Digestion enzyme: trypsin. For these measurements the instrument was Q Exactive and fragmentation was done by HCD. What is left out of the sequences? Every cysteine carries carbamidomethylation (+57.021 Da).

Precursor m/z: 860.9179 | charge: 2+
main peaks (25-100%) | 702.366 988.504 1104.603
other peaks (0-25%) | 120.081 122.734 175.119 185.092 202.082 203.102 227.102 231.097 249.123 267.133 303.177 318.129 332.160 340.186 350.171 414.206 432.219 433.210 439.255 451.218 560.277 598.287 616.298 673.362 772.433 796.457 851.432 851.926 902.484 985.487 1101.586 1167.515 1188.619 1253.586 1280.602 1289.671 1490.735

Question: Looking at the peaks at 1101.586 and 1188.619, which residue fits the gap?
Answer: The spacing comes out at 87.033. That corresponds to serine (S), residue mass 87.032.

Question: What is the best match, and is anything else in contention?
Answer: TESNTSIESVLQEQR, almost certain, 99%

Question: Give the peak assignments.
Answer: 175.119: y1, 202.082: internal SN, 203.102: a2, 231.097: b2, 303.177: y2, 318.129: b3, 414.206: y3-H2O, 432.219: y3, 560.277: y4, 673.362: y5, 772.433: y6, 988.504: y8, 1101.586: y9, 1188.619: y10, 1289.671: y11, 1490.735: y13

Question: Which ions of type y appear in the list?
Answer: y1, y2, y3, y4, y5, y6, y8, y9, y10, y11 and y13.

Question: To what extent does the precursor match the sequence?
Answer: The computed m/z is 860.9210; the error is therefore -3.6 ppm.